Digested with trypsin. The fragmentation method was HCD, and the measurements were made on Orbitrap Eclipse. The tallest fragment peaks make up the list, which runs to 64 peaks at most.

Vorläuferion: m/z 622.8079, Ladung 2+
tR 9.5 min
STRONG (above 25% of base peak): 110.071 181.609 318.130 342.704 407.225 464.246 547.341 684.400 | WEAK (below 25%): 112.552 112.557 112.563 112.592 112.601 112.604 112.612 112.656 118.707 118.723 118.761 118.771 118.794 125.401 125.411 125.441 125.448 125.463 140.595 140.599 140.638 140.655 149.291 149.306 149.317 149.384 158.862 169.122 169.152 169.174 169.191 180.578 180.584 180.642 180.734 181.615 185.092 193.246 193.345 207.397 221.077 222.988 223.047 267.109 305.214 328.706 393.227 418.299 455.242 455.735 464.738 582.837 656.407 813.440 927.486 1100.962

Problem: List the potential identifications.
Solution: (tmtpro)-LEHENPSD - confident

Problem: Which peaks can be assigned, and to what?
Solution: 110.071: Imm-H, 221.077: y2, 305.214: whole tag, 318.130: y3, 407.225: b4^2+, 418.299: b1, 455.242: b5-18^2+, 455.735: b5-17^2+, 464.246: b5^2+, 547.341: b2, 656.407: a3, 684.400: b3, 813.440: b4, 927.486: b5

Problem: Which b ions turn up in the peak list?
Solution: b1, b2, b3, b4 and b5.

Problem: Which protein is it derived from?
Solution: Presequence protease, mitochondrial (PITRM1, Q5JRX3), residues 184 to 191.

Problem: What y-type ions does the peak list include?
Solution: y2 and y3.

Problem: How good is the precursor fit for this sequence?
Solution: Calculated m/z: 622.8075; error: +0.6 ppm.